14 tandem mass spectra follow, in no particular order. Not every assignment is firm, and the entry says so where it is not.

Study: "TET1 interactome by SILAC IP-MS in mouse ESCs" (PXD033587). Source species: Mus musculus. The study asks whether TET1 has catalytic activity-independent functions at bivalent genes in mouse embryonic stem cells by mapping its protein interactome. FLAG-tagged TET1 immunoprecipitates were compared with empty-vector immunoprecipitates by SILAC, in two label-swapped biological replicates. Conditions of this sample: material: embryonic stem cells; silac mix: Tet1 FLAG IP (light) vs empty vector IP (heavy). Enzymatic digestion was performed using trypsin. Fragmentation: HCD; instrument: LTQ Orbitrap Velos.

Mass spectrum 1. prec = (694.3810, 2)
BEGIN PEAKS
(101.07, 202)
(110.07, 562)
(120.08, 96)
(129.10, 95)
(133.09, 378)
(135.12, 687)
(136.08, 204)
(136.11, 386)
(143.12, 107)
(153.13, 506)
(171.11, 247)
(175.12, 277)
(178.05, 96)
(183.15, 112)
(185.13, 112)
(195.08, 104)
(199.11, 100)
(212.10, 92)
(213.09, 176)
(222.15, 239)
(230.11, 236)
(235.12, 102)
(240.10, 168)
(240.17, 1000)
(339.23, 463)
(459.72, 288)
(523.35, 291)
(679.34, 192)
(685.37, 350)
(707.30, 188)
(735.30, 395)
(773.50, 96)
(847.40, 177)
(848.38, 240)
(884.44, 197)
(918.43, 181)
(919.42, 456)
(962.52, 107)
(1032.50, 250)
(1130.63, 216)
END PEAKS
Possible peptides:
* QELDEHIAIVSK(+6.02) 0.90
PTMs: a heavy SILAC label on K12
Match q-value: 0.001
Protein: Probable helicase senataxin (Setx, A2AKX3)
Peak annotations:
y2: 240.17
y1-H2O: 135.12
Imm-H: 110.07
y1: 153.13
y3: 339.23
b8-NH3: 919.42
b6-NH3: 735.30
y1-NH3: 136.11
parent-H2O++: 685.37
y5: 523.35
b8-H2O++: 459.72
b9-NH3: 1032.50
b7-NH3: 848.38
y2-H2O: 222.15
a2: 230.11
a1: 101.07
b8-H2O: 918.43
b7-H2O: 847.40
b2-H2O: 240.10
internal IA: 185.13
y7: 773.50

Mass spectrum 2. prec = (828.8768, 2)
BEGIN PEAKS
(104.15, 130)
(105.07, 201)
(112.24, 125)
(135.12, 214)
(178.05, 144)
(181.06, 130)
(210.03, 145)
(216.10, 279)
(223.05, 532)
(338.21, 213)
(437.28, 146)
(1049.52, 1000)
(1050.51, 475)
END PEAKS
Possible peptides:
* SQSSM(+15.99)APEEEQVANK(+6.02) 0.90
PTMs: oxidation on M5 and a heavy SILAC label on K15
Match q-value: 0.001
Protein: SWI/SNF-related matrix-associated actin-dependent regulator of chromatin subfamily E member 1 (Smarce1, O54941)
Peak annotations:
y9: 1049.52
b2: 216.10
y1-H2O: 135.12
y3: 338.21
y4: 437.28

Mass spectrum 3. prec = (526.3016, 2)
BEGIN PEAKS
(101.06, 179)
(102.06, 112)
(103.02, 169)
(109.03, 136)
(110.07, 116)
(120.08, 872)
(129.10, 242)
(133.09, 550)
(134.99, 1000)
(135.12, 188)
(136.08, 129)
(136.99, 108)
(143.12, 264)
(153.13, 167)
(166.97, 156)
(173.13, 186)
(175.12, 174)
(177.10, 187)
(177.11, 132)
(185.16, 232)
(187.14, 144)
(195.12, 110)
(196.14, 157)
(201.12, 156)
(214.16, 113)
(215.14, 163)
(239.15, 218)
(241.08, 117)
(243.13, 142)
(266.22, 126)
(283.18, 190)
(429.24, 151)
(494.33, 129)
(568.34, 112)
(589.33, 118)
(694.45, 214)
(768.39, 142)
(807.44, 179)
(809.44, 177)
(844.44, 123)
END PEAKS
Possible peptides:
* EEVSIEVLK(+6.02) 0.75
Peak annotations:
y6: 694.45
y1-H2O: 135.12
y1: 153.13
b7-H2O: 768.39
y4: 494.33
y2: 266.22
b2-H2O: 241.08
a1: 102.06

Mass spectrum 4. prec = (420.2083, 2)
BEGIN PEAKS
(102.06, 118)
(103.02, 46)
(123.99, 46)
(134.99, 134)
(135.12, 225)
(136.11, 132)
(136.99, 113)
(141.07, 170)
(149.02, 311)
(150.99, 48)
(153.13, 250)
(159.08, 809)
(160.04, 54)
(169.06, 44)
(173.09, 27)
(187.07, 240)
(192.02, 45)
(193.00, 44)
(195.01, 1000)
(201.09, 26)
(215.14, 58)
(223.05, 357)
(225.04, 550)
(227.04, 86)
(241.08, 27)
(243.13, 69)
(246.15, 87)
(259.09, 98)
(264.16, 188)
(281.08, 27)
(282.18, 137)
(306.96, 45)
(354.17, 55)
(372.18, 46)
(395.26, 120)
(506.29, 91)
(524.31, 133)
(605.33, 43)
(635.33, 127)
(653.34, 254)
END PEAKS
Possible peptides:
* DAEELEK(+6.02) 0.99
PTMs: a heavy SILAC label on K7
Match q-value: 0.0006
Protein: Spectrin alpha chain, non-erythrocytic 1 (Sptan1, P16546)
Peak annotations:
a2: 159.08
y5: 653.34
y1: 153.13
b2: 187.07
y1-H2O: 135.12
y2-H2O: 264.16
y2: 282.18
y4: 524.31
y1-NH3: 136.11
y5-H2O: 635.33
y3: 395.26
Imm-E: 102.06
y4-H2O: 506.29
internal EEL-H2O: 354.17
internal EEL: 372.18
b2-H2O: 169.06

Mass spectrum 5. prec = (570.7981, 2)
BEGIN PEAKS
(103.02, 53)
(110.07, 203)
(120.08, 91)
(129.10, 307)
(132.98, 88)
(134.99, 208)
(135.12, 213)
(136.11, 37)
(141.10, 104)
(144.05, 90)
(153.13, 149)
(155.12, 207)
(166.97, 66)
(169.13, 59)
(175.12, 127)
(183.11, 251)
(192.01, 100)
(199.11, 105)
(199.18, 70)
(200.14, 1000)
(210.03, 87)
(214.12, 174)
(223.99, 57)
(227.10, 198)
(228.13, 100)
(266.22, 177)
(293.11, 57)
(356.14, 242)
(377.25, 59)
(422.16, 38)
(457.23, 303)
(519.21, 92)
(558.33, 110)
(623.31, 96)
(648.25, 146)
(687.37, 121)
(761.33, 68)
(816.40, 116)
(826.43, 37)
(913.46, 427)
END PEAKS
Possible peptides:
* NLPEEYELK(+6.02) 0.99
PTMs: a heavy SILAC label on K9
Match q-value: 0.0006
Protein: DNA mismatch repair protein Msh6 (Msh6, P54276)
Peak annotations:
a2: 200.14
y7: 913.46
y7++: 457.23
internal PEE: 356.14
y1-H2O: 135.12
internal PE: 227.10
y2: 266.22
y1: 153.13
internal PEEYE: 648.25
y5: 687.37
y6: 816.40
y4: 558.33
internal PE-CO: 199.11
b2: 228.13
internal PEEY: 519.21
internal PEEYEL: 761.33
y3-H2O: 377.25
internal EY: 293.11
internal EEY: 422.16
y1-NH3: 136.11

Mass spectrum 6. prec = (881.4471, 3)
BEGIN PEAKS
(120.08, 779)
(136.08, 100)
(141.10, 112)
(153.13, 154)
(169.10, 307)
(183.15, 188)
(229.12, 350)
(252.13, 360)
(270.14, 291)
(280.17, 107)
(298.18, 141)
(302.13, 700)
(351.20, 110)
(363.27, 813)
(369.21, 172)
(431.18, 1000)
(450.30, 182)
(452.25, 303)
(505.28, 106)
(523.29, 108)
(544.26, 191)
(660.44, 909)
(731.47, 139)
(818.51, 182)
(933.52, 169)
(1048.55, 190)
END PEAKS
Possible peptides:
* SDVEIPATVTAFSFEDDSAPLSPLK(+6.02) 0.90
PTMs: a heavy SILAC label on K25
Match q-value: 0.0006
Protein: Gamma-adducin (Add3, Q9QYB5)
Peak annotations:
b4: 431.18
y6: 660.44
y3: 363.27
Imm-F: 120.08
b3: 302.13
internal PAT-H2O: 252.13
internal VE: 229.12
internal PA: 169.10
internal PAT: 270.14
b5: 544.26
y10: 1048.55
y4: 450.30
y8: 818.51
internal PATV: 369.21
y9: 933.52
y1: 153.13
internal PLS: 298.18
y7: 731.47
internal PA-CO: 141.10
internal PLS-H2O: 280.17

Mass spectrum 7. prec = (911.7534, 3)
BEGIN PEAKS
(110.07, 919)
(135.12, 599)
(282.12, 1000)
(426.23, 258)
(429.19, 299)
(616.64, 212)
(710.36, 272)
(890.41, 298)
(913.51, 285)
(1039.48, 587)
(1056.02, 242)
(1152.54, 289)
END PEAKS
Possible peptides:
* SGHFEQAIK(+6.02)EGEDM(+15.99)IAEEHFGSEK(+6.02) 0.90
PTMs: a heavy SILAC label on K9, oxidation on M14 and a heavy SILAC label on K24
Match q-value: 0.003
Protein: Spectrin beta chain, non-erythrocytic 1 (Sptbn1, Q62261)
Peak annotations:
b3: 282.12
Imm-H: 110.07
y1-H2O: 135.12
y9: 1039.48
b4: 429.19
y6: 710.36
y4: 426.23

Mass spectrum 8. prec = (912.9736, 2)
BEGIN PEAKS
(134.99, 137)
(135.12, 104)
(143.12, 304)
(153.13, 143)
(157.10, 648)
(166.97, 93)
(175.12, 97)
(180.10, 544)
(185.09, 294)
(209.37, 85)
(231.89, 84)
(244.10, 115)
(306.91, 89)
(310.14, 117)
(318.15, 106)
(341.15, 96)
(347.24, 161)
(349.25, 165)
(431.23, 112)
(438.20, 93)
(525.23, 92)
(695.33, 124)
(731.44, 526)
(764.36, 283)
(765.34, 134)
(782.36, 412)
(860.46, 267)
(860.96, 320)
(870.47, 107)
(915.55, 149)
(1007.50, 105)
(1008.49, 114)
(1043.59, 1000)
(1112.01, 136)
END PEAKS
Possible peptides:
* SPPDQSAVPNTPPSTPVK(+6.02) 0.85
PTMs: a heavy SILAC label on K18
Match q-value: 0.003
Protein: Alpha-adducin (Add1, Q9QYC0)
Peak annotations:
y10: 1043.59
a2: 157.10
y7: 731.44
b8: 782.36
y17-NH3++: 860.96
b2: 185.09
b8-H2O: 764.36
y17-H2O++: 860.46
y3: 349.25
y1: 153.13
b8-NH3: 765.34
internal PPD: 310.14
y1-H2O: 135.12
internal PDQ: 341.15
internal PPDQ: 438.20
b5: 525.23

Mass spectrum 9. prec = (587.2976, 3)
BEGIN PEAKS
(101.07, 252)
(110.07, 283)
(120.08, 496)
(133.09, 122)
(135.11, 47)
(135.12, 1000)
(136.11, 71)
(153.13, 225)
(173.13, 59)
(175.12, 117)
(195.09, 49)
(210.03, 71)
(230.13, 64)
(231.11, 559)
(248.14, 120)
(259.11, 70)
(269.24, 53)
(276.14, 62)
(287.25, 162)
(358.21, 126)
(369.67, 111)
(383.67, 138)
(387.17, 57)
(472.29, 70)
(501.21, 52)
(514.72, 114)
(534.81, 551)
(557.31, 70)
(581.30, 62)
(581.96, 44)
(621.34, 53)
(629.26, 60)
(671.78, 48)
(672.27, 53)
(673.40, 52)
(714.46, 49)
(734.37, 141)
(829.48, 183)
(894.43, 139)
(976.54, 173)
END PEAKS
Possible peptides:
* QFQDAGHFDAENIK(+6.02)K(+6.02) 0.99
PTMs: a heavy SILAC label on K14 and a heavy SILAC label on K15
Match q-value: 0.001
Protein: Spectrin alpha chain, non-erythrocytic 1 (Sptan1, P16546)
Peak annotations:
y1-H2O: 135.12
Imm-F: 120.08
Imm-H: 110.07
a1: 101.07
y1: 153.13
y7: 829.48
y8: 976.54
y2: 287.25
y13-NH3++: 734.37
b7-H2O++: 383.67
a2: 248.14
b9-H2O++: 514.72
y1-NH3: 136.11
b2-NH3: 259.11
y9++: 557.31
b2: 276.14
parent-H2O+++: 581.30
b6-H2O: 629.26
b3-NH3: 387.17
b12-NH3++: 672.27
y11++: 621.34
y2-H2O: 269.24
b4-H2O: 501.21
y6: 714.46
internal GH: 195.09
b12-H2O++: 671.78

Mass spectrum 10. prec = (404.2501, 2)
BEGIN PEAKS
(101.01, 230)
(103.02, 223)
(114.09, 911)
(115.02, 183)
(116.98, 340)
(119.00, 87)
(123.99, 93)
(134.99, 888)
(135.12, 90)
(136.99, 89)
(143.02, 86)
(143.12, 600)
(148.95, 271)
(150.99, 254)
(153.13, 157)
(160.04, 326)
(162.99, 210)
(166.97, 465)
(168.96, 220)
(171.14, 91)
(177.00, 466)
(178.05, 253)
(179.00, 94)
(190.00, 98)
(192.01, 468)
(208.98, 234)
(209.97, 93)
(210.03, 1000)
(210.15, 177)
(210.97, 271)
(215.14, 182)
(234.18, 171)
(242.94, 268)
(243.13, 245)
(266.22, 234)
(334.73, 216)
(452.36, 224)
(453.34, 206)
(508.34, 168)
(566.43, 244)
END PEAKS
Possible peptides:
* LEGELLK(+6.02) 0.65
Peak annotations:
b2: 243.13
y2: 266.22
a2: 215.14
y4: 508.34
y1: 153.13
y1-H2O: 135.12

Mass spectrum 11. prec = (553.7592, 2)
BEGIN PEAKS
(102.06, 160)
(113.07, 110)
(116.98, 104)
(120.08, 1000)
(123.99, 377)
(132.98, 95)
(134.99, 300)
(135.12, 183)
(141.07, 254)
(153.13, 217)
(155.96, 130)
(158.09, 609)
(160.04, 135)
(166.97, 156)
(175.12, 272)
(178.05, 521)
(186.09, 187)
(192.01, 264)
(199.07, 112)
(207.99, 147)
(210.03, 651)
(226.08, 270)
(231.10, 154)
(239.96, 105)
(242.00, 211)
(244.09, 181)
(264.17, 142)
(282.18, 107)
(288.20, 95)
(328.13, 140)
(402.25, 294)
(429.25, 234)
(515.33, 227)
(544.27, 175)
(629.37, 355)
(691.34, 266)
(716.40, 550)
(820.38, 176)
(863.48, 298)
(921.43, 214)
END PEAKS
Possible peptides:
* NATEFDFEK(+6.02) 0.99
PTMs: a heavy SILAC label on K9
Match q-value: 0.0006
Protein: MORC family CW-type zinc finger protein 3 (Morc3, F7BJB9)
Peak annotations:
Imm-F: 120.08
a2: 158.09
y5: 691.34
y3: 429.25
y1: 153.13
y7: 921.43
b2: 186.09
y1-H2O: 135.12
y6: 820.38
y4: 544.27
Imm-E: 102.06
y2-H2O: 264.17
y2: 282.18

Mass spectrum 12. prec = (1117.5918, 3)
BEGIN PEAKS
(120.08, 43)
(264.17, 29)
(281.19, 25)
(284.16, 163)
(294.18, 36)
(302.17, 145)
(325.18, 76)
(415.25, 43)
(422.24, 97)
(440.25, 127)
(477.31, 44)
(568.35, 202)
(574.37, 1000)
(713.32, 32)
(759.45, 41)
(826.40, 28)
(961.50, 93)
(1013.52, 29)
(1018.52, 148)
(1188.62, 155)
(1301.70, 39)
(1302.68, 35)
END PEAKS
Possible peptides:
* STLITDGSSPINLFNTAFGLLGLGSDGQPPVQK(+6.02) 0.90
PTMs: a heavy SILAC label on K33
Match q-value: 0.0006
Protein: Major vault protein (Mvp, Q9EQK5)
Peak annotations:
y5: 574.37
b3-H2O: 284.16
y12: 1188.62
y10: 1018.52
b3: 302.17
internal QPPV: 422.24
y9: 961.50
internal PIN: 325.18
y4: 477.31
Imm-F: 120.08
b4: 415.25
y7: 759.45
y13: 1301.70
internal PPV: 294.18
y2-NH3: 264.17
y2: 281.19

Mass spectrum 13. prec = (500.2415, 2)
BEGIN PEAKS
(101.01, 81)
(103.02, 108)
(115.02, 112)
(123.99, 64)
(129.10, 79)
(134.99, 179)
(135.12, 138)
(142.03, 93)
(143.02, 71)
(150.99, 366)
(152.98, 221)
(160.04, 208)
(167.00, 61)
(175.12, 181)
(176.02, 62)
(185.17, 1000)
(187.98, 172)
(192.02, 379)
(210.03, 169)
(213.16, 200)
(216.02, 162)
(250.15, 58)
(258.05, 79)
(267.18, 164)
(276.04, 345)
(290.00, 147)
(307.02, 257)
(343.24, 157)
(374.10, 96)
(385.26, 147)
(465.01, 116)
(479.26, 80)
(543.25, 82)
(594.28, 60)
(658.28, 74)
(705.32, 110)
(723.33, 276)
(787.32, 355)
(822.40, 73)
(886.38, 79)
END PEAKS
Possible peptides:
* LVEDM(+15.99)ENK(+6.02) 0.99
PTMs: oxidation on M5 and a heavy SILAC label on K8
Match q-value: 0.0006
Protein: F-actin-capping protein subunit beta (Capzb, P47757)
Peak annotations:
a2: 185.17
y6: 787.32
y6-CH4SO: 723.33
b2: 213.16
y2: 267.18
y1-H2O: 135.12
y4: 543.25
y4-CH4SO: 479.26
y7: 886.38
y5: 658.28
y7-CH4SO: 822.40
y5-CH4SO: 594.28
y2-NH3: 250.15

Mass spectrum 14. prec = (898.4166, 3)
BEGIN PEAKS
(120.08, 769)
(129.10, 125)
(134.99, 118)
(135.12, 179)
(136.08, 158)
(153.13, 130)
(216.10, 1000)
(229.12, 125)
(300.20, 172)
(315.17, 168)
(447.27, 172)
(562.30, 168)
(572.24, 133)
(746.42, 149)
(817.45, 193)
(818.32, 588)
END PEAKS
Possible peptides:
* TNVYDHEHFFDDDLQAAIDFFK(+6.02) 0.90
PTMs: a heavy SILAC label on K22
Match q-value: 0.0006
Protein: Little elongation complex subunit 1 (Ice1, E9Q286)
Peak annotations:
b2: 216.10
Imm-F: 120.08
b13++: 818.32
y7: 817.45
y1-H2O: 135.12
y2: 300.20
y3: 447.27
b3: 315.17
y4: 562.30
Imm-Y: 136.08
y6: 746.42
b9++: 572.24
y1: 153.13
internal DL: 229.12